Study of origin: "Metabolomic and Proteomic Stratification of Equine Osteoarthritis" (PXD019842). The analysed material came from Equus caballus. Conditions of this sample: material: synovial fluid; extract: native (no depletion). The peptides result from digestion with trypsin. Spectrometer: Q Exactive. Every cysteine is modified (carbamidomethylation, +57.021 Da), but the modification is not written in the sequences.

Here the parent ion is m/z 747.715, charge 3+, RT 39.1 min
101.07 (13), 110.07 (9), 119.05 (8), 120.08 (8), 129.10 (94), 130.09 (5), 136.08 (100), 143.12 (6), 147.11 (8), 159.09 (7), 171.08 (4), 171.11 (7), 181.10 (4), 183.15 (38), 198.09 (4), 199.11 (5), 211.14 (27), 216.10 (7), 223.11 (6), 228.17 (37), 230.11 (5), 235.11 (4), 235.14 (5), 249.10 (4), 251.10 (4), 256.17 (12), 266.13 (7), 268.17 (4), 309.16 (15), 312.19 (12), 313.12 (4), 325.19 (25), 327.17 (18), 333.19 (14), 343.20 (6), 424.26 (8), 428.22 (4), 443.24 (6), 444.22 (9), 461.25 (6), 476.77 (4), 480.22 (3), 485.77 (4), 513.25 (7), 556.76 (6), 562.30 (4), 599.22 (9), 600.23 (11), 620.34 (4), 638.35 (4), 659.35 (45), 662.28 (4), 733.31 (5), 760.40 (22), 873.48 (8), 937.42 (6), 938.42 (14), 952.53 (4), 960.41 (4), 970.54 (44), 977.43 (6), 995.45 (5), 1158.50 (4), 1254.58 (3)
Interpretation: QSN[Deamidated]GKYAASSYLPLTPTQWK
Assignment confidence: 0.90
Not ruled out: none
Modifications: deamidation on N3
Calculated monoisotopic mass: 2240.1113 Da
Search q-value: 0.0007
Organism: Equus caballus
Neutral mass: 2240.123 Da
Order not fixed by the main ion series: Q1-S2, N3-S10
Fragment assignments:
- 147.11: y1
- 333.19: y2
- 461.25: y3
- 562.30: y4
- 659.35: y5
- 760.40: y6
- 873.48: y7
- 970.54: y8
- 485.77: y8^2+
- 216.10: b2
- 995.45: b10
- 1158.50: b11
- 129.10: y1-18
- 130.09: y1-17
- 443.24: y3-18
- 444.22: y3-17
- 952.53: y8-18
- 476.77: y8-18^2+
- 198.09: b2-18
- 313.12: b3-18
- 662.28: b6-17
- 733.31: b7-17
- 977.43: b10-18
- 1254.58: b12-17
- 101.07: a1
- 171.11: internal-TP-28
- 181.10: internal-TP-18
- 183.15: internal-LP-28
- 199.11: internal-TP
- 211.14: internal-LP
- 223.11: internal-SY-28
- 230.11: internal-TQ
- 235.11: internal-YA
- 251.10: internal-SY
- 309.16: internal-PTQ-18
- 312.19: internal-PLT
- 327.17: internal-PTQ
- 428.22: internal-TPTQ
- 513.25: internal-PTQW
- 638.35: internal-PLTPTQ
- 136.08: imm(Y)
- 159.09: imm(W)